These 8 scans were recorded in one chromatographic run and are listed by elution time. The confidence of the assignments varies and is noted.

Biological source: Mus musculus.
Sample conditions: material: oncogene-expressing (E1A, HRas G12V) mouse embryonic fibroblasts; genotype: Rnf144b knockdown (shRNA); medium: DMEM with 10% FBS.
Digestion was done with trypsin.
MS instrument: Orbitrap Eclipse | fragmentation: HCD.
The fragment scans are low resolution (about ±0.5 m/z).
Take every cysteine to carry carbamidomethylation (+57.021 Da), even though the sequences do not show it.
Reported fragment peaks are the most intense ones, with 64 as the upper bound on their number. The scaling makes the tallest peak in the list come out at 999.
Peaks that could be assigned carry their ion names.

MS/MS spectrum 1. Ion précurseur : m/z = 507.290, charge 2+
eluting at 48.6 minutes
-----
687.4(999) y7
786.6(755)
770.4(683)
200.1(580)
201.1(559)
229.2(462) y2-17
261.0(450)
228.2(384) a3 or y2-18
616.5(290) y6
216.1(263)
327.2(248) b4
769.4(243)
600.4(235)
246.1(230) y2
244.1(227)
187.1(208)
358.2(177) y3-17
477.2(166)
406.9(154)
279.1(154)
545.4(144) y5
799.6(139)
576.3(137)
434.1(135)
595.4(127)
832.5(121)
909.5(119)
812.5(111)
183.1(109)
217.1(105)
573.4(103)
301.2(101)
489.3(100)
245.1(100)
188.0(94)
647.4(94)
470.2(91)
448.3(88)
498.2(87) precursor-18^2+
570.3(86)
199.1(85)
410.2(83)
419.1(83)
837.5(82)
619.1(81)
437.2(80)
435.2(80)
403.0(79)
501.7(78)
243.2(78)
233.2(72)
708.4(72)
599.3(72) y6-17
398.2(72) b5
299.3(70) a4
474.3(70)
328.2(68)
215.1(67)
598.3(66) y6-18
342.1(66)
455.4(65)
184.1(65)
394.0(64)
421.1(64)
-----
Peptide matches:
- LAAAAALGEAR - 70%
Observed mass: 1012.565 Da

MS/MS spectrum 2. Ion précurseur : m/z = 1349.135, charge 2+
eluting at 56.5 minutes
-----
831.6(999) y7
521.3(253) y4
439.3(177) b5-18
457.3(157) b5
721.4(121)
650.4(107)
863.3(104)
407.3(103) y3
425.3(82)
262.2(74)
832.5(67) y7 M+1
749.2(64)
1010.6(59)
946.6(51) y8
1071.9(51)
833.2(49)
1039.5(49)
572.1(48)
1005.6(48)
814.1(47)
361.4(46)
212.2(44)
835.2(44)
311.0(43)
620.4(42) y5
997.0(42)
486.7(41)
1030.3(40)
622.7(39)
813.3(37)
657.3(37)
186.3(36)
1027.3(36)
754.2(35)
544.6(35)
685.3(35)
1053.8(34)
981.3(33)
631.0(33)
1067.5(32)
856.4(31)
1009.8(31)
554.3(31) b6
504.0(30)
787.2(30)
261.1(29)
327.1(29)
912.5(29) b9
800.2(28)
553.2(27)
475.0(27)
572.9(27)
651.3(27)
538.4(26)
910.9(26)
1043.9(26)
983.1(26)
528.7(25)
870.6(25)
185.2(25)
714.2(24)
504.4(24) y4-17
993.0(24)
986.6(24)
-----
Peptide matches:
- AGDGRPCPTAESASAPPEDPNVNFLK - 90%
PTMs: only the fixed ones; Molecular formula: C114H177N33O41S; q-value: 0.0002; Observed mass: 2696.255 Da

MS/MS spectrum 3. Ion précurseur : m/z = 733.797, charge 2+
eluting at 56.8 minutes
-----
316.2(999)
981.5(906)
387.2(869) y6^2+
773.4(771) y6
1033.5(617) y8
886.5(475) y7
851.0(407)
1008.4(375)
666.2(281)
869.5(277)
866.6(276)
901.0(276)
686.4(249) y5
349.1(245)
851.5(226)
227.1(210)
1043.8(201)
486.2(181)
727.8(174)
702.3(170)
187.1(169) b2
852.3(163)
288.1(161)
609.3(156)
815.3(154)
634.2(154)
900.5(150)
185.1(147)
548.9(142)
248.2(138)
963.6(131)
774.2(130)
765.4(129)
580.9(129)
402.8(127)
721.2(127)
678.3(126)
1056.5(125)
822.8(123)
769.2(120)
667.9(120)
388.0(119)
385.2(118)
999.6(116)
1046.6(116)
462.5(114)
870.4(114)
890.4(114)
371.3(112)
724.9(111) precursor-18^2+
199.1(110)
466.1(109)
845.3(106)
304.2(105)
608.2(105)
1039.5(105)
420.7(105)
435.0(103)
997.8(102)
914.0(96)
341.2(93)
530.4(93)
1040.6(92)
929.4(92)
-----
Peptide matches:
- GESCFLSCGYMR - 90%
PTMs: only the fixed ones; Molecular formula: C60H91N17O20S3; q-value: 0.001; Observed mass: 1465.579 Da

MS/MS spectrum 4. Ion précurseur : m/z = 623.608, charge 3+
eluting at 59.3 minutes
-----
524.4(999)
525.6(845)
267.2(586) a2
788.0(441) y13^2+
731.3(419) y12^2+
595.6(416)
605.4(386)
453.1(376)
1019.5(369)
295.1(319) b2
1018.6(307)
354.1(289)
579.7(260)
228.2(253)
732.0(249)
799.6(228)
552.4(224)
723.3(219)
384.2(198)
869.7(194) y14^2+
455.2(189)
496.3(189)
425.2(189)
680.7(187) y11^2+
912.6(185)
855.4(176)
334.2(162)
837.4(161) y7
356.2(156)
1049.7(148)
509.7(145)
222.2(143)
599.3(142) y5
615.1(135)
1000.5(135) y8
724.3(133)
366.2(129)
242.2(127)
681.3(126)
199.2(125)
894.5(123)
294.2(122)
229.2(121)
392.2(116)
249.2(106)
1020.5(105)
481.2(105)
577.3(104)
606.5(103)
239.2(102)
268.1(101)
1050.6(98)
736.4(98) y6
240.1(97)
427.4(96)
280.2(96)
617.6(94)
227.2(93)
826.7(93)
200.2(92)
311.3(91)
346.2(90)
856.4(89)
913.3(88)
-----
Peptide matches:
- MYITCAEYTHFYGGR - 99%
PTMs: only the fixed ones; Molecular formula: C84H117N21O24S2; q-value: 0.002; Observed mass: 1867.802 Da

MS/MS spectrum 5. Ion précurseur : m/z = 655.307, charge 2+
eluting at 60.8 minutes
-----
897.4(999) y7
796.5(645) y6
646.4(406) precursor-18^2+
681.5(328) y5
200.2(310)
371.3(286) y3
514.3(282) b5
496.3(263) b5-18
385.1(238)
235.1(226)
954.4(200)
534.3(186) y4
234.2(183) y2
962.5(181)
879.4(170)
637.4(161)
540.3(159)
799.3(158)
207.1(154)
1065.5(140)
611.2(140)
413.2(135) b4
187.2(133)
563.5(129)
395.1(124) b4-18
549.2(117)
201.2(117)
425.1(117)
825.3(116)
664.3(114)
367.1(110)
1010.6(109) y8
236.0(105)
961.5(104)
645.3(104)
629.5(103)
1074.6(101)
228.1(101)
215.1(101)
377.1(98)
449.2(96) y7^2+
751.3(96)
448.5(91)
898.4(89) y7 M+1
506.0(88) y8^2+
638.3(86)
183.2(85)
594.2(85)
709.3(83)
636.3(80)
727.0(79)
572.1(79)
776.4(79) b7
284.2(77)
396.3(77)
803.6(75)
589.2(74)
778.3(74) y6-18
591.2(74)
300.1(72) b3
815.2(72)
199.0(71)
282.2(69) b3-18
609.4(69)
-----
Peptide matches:
- [Gln->pyro-Glu]-QTSLTDFYHSK - 99%
PTMs: cyclisation to pyroglutamate on the N-terminus; Molecular formula: C59H84N14O20; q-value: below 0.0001; Observed mass: 1308.599 Da

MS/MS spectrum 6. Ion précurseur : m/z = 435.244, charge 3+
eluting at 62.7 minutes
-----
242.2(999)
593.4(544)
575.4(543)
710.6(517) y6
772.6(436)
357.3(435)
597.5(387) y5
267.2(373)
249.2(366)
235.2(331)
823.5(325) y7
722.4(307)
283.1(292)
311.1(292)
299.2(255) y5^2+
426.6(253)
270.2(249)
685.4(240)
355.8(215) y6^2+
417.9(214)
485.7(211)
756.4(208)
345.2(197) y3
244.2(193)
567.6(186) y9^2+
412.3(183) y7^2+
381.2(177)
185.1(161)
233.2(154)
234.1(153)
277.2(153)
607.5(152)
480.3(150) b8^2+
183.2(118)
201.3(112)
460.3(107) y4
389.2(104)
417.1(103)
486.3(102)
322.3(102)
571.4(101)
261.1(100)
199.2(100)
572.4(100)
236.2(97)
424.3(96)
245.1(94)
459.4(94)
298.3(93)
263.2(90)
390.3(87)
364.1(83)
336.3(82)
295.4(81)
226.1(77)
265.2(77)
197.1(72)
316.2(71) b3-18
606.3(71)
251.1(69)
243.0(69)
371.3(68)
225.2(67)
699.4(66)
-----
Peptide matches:
- AVYFILHDGLR - 99%
PTMs: none; Molecular formula: C62H94N16O15; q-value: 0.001; Observed mass: 1302.710 Da

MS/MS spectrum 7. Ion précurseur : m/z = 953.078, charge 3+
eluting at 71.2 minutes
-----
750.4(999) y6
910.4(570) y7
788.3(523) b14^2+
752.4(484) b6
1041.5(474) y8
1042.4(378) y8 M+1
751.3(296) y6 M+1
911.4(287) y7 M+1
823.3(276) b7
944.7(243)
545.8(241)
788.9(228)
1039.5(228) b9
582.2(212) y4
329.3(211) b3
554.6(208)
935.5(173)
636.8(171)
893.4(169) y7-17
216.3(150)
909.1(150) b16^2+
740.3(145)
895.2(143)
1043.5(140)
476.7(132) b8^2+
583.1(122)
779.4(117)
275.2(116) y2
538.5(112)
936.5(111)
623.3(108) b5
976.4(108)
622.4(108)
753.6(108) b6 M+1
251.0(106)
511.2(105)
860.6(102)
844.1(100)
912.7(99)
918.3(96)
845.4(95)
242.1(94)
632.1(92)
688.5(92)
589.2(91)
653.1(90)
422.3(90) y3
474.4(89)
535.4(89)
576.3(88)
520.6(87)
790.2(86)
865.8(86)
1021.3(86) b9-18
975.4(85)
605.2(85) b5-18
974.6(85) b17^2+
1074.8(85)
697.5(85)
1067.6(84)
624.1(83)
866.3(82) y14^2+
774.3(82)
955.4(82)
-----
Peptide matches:
- RGDYMEAESSYSQALQMCPACFQK - 99%
PTMs: only the fixed ones; Molecular formula: C119H181N33O41S4; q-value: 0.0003; Observed mass: 2856.212 Da

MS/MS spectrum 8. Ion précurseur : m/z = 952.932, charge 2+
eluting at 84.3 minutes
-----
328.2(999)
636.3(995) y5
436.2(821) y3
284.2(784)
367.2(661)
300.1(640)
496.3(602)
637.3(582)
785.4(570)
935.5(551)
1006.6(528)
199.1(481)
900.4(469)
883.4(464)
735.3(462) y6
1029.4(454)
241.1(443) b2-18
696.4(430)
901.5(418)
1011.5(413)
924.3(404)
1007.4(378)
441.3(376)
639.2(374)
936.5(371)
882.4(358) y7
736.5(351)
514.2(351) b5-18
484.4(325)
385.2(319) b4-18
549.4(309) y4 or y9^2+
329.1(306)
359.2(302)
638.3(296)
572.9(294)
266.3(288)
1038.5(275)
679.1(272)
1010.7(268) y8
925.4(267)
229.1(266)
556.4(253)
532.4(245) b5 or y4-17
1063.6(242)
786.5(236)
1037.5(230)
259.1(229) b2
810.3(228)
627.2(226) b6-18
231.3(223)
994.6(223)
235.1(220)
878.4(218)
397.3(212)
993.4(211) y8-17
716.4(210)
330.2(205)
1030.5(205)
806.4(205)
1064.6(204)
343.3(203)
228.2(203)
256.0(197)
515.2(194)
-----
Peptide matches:
- EEGSELYSQFVSLCEK - 99%
PTMs: only the fixed ones; Molecular formula: C82H125N19O31S; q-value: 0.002; Observed mass: 1903.849 Da